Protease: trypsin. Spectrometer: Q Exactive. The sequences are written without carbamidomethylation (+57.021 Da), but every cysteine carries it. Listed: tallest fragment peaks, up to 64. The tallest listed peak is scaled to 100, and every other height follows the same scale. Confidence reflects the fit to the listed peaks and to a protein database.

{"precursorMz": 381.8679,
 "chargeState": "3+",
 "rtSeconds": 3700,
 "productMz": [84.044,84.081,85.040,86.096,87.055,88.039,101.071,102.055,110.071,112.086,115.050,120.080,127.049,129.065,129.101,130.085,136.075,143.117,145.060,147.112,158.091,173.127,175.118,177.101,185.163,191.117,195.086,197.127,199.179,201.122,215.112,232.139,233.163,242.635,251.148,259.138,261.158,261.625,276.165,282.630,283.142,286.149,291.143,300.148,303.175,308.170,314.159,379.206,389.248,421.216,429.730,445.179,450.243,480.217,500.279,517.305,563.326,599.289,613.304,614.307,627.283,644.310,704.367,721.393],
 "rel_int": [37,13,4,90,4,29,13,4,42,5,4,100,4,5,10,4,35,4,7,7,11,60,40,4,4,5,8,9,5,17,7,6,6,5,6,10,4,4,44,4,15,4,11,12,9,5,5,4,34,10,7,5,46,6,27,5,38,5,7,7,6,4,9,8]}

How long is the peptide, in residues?
Length: 10 residues.

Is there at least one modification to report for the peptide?
No reportable modification.

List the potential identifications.
DGLHGFQITR, probability 0.99

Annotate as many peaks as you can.
  84.04 imm Q-NH3
  86.10 imm L/I
  88.04 a1
  101.07 imm Q
  110.07 imm H
  112.09 imm R-NH3
  120.08 imm F
  145.06 a2
  158.09 y1-NH3
  175.12 y1
  195.09 internal HG
  251.15 internal LH
  259.14 y2-NH3
  276.17 y2
  308.17 internal GLH
  389.25 y3
  421.22 y7-NH3++
  429.73 y7++
  480.22 b5
  500.28 y4-NH3
  517.31 y4
  599.29 a6
  627.28 b6
  704.37 y6-NH3
  721.39 y6

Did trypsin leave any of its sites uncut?
Zero.

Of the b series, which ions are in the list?
b5 and b6.